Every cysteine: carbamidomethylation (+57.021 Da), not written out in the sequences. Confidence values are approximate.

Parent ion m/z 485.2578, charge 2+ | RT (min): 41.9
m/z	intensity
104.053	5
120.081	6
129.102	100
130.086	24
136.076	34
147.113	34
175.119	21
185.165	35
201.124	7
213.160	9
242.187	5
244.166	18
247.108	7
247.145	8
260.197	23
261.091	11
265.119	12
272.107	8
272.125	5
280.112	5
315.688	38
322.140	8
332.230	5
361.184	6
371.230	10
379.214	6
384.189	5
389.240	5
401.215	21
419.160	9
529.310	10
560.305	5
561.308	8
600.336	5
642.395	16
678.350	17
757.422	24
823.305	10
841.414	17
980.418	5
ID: KYGTMELK (99%)
Modified residues: none; Monoisotopic mass: 968.5001 Da; Intensity explained: 48%; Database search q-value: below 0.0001; Organism: Fusobacterium nucleatum; Residues the ladder does not order: G3-M5
Peak annotations: y1-H2O (129.102), y1 (147.113), imm(Y) (136.076), y1-NH3 (130.086), y2 (260.197), y7 (841.414), y6 (678.350), y3-H2O (371.230), int(GTME) (419.160), int(YGT) (322.140), y2-H2O (242.187), imm(M) (104.053), y3 (389.240)

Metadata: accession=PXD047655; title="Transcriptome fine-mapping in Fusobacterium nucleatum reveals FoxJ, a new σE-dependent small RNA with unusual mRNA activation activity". The sample was prepared from Fusobacterium nucleatum subsp. nucleatum ATCC 23726. Sample conditions: strain: ATCC 23726; material: cells; genome: NZ_CP028109.1. The peptides result from digestion with trypsin. Instrument: Orbitrap Fusion (fragmentation by HCD).